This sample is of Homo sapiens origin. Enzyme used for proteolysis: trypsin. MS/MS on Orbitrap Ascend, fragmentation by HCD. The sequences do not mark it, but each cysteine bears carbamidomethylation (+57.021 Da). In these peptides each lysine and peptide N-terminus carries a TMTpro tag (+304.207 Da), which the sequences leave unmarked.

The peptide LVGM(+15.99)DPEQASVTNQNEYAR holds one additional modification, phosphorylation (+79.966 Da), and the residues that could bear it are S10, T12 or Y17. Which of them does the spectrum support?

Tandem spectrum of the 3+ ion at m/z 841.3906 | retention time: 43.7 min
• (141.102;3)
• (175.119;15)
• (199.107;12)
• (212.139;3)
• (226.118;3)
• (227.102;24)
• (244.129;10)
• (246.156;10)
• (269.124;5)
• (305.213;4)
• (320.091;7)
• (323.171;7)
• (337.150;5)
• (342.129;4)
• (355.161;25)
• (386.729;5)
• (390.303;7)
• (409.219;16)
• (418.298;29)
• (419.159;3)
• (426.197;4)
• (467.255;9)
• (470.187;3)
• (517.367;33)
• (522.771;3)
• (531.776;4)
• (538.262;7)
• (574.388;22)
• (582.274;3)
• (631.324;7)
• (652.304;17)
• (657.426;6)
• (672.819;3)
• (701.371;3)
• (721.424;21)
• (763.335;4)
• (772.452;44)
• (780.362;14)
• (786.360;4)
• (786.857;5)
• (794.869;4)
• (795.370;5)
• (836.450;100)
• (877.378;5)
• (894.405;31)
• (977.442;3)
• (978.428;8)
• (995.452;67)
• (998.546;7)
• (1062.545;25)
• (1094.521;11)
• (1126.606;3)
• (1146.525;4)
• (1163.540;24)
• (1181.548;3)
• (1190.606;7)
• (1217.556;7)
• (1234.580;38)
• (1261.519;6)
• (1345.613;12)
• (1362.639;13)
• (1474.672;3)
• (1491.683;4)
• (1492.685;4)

With the modification on S10 there is a fit to y8 at 995.452 and y9 at 1094.521; with it on T12 there is not. y5 at 652.304, y7 at 894.405 and y8 at 995.452 will fit S10 but will not fit Y17. Localized to S10: LVGM(+15.99)DPEQAS(+79.97)VTNQNEYAR.

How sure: near certain
Interpreted peaks:
175.119,y1
246.156,y2
409.219,y3
538.262,y4
652.304,y5
780.362,y6
894.405,y7
995.452,y8
1094.521,y9
1261.519,y10
418.298,b1
517.367,b2
574.388,b3
721.424,b4
836.450,b5
1062.545,b7
1190.606,b8
763.335,y6-NH3
877.378,y7-NH3
977.442,y8-H2O
978.428,y8-NH3
1163.540,y10-H3PO4
582.274,y10-H3PO4^2
1234.580,y11-H3PO4
1362.639,y12-H3PO4
1491.683,y13-H3PO4
794.869,y14-H3PO4^2
657.426,b4-CH4SO
772.452,b5-CH4SO
998.546,b7-CH4SO
1126.606,b8-CH4SO
390.303,a1
199.107,PE-CO internal
227.102,PE internal
320.091,GM(+15.99)D internal
337.150,PEQ-H2O internal
342.129,DPE internal
355.161,PEQ internal
419.159,VGM(+15.99)D internal
426.197,PEQA internal
470.187,DPEQ internal
305.213,intact tag
795.370,y14-H3PO4^2 M+1
1492.685,y13-H3PO4 M+1